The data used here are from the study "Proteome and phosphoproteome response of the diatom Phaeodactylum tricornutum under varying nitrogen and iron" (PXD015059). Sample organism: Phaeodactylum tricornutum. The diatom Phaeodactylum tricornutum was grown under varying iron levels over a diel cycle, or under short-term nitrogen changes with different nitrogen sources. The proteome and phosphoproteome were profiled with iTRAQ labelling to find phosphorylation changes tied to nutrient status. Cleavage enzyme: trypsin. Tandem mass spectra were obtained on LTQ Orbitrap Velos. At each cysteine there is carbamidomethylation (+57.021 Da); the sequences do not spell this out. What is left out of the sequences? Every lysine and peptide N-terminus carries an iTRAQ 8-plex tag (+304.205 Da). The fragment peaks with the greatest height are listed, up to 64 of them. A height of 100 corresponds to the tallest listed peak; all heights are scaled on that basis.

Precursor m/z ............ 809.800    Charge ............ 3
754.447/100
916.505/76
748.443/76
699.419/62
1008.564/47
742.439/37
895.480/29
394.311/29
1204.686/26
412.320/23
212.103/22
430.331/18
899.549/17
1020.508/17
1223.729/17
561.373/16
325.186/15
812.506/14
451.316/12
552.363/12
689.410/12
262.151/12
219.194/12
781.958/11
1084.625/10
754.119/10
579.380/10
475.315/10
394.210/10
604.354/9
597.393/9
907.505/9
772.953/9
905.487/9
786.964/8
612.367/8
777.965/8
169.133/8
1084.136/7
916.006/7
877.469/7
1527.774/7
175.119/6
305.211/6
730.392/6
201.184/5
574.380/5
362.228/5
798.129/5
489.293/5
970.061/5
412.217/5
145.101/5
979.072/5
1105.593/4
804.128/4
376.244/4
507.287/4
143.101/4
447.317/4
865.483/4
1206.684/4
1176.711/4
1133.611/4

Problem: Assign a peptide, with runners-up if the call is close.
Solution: ALDGSFLPVPNLSIFTK
Match confidence: highly likely, 90%
Next best: n/a

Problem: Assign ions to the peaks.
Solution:
305.211	intact tag
325.186	int PNL
376.244	b1
412.217	int PNLS
451.316	y1
552.363	y2
604.354	b3
612.367	y8(2+)
730.392	b5-H2O
804.128	precursor-NH3(3+)
812.506	y4
877.469	b6-H2O
895.480	b6
899.549	y5
1008.564	b7
1204.686	b9
1223.729	y8

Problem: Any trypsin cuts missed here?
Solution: None.

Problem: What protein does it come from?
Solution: urease (PHATRDRAFT_29702, B7G7W5), residues 153 to 169.

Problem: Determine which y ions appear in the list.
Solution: y1, y2, y4, y5 and y8.